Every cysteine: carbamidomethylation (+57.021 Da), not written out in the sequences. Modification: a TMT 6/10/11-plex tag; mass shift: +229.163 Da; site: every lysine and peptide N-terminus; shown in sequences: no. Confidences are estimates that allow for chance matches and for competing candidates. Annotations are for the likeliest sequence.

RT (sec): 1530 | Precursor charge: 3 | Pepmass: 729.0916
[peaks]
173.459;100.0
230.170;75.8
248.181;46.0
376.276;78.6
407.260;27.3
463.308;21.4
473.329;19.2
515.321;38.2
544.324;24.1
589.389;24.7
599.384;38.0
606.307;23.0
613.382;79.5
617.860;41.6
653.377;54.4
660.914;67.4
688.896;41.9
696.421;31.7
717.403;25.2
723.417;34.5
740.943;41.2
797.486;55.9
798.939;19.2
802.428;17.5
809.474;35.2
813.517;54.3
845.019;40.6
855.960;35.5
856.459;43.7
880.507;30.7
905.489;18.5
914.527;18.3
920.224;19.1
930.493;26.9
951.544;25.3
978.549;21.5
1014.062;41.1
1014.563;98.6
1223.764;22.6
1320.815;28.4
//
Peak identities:
230.170 cleaved tag
376.276 y1
544.324 b5²⁺
589.389 y3
617.860 b6²⁺
653.377 b7²⁺
688.896 b8²⁺
717.403 b9²⁺
723.417 precursor-NH3³⁺
798.939 b10²⁺
809.474 y5
855.960 b11²⁺
856.459 b11²⁺ 13C
880.507 y6
905.489 b12²⁺
951.544 y7
Proposed peptide: EEIKEFAAGYNVK (99%)
Mods: only the fixed ones
Theoretical neutral mass: 2184.2399 Da
Mass error: +6.0 ppm
Protein: Phospholipid hydroperoxide glutathione peroxidase GPX4 (GPX4, P36969)
Species: Homo sapiens
Peptide ends: one end was not made by the enzyme

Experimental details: This sample is of Homo sapiens origin. Sample details: material: sperm from semen; clinical group: normal. Proteolysis: trypsin. MS/MS on Orbitrap Fusion, fragmentation by HCD.